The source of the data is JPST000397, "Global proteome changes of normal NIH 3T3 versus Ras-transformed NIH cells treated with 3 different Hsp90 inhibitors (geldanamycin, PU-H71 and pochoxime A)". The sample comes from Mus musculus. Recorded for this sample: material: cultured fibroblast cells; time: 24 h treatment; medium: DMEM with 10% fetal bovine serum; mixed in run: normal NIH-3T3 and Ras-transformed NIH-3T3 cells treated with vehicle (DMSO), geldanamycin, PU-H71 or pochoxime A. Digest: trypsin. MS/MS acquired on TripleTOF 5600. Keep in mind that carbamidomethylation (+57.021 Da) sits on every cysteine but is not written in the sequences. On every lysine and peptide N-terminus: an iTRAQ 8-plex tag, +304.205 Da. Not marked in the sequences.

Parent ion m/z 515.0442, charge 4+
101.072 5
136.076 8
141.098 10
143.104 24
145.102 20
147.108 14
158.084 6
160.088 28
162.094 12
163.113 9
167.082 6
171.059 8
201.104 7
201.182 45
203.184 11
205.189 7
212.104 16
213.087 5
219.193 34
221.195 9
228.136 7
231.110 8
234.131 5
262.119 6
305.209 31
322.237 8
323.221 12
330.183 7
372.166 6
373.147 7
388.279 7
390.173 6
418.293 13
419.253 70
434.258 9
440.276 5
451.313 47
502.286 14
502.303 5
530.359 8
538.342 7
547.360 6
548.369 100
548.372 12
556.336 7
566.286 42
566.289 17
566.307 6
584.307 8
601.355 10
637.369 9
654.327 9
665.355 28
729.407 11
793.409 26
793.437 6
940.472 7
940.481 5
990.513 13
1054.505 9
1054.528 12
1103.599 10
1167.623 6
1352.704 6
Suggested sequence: NM[+15.9949]VQFNLQTLPK (confidence 0.99)
Mods: oxidation on M2
Molecular formula: C78[13C]14H153N23[15N]2O25S
Matched intensity: 32%
Bonds covered: 9 of 11
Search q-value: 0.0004
From protein: Eukaryotic translation initiation factor 3 subunit D (Eif3d, O70194)
Protein positions: 113-124
Protein's organism: Mus musculus
Order not fixed by the main ion series: Q8-L10
Assignments: y1 at 451.313 | y2 at 548.372 | b1 at 419.253 | b2 at 566.289 | b3 at 665.355 | b4 at 793.409 | b5 at 940.481 | b6 at 1054.528 | b7 at 1167.623 | y2-H2O at 530.359 | b2-CH4SO at 502.286 | b3-CH4SO at 601.355 | a3 at 637.369 | internal QFN at 390.173 | intact tag at 305.209